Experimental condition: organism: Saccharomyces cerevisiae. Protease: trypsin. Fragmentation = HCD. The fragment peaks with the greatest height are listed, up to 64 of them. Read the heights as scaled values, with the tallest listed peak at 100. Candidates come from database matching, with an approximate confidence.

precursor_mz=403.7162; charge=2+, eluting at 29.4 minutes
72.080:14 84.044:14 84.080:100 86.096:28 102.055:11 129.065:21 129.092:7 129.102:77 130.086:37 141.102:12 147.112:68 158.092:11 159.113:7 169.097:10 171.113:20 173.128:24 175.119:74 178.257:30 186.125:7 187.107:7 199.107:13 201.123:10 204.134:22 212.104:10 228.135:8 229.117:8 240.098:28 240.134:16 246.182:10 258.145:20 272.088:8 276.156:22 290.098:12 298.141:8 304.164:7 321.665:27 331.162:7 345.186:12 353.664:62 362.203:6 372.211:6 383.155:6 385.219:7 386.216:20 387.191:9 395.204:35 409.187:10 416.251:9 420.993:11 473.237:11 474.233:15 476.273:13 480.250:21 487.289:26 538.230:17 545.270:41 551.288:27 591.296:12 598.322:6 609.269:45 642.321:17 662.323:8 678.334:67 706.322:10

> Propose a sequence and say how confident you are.
KSDSLEK 0.98

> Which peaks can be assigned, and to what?
* 147.112 = y1
* 276.156 = y2
* 476.273 = y4
* 591.296 = y5
* 678.334 = y6
* 331.162 = b3
* 129.102 = y1-H2O
* 130.086 = y1-NH3
* 258.145 = y2-H2O
* 372.211 = y3-NH3
* 199.107 = b2-NH3
* 395.204 = precursor-NH3++
* 272.088 = internal SDS-H2O
* 290.098 = internal SDS
* 84.044 = imm(E-H2O)
* 84.080 = imm(K-NH3)
* 86.096 = imm(L/I)
* 102.055 = imm(E)